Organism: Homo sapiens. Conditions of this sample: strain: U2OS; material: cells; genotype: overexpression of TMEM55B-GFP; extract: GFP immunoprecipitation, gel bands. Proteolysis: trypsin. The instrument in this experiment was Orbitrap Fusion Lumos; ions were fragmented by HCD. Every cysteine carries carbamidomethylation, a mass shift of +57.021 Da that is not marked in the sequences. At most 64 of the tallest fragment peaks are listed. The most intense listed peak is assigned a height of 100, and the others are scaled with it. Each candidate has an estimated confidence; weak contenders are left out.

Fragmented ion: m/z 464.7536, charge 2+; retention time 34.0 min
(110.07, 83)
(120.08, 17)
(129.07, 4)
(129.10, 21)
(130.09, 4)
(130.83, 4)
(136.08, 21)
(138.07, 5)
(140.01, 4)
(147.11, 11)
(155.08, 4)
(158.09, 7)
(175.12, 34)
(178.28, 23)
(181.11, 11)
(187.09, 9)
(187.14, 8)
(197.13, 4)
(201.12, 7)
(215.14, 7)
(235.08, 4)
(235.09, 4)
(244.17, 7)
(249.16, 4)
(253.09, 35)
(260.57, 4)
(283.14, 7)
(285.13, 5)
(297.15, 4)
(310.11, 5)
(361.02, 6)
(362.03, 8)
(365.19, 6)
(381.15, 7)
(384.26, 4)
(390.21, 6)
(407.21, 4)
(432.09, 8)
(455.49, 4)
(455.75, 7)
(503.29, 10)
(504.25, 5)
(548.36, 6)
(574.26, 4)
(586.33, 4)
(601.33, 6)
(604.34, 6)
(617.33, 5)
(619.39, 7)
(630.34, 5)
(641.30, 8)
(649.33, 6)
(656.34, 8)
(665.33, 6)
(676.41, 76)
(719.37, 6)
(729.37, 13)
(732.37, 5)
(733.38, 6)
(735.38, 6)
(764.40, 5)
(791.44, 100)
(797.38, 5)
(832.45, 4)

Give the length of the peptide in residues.
Length: 8 residues.

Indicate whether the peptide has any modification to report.
No, nothing to report.

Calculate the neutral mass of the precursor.
Neutral mass: 927.493 Da; formula: (m/z − 1.00728) × 2.

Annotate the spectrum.
  175.12 y1
  548.36 y4
  619.39 y5
  676.41 y6
  791.44 y7
  253.09 b2
  310.11 b3
  381.15 b4
  641.30 b6
  158.09 y1-NH3
  384.26 y3-NH3
  235.08 b2-H2O
  455.75 precursor-H2O^2
  129.07 int(GA)
  110.07 imm. H
  120.08 imm. F

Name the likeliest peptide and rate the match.
HDGAFLIR (99%)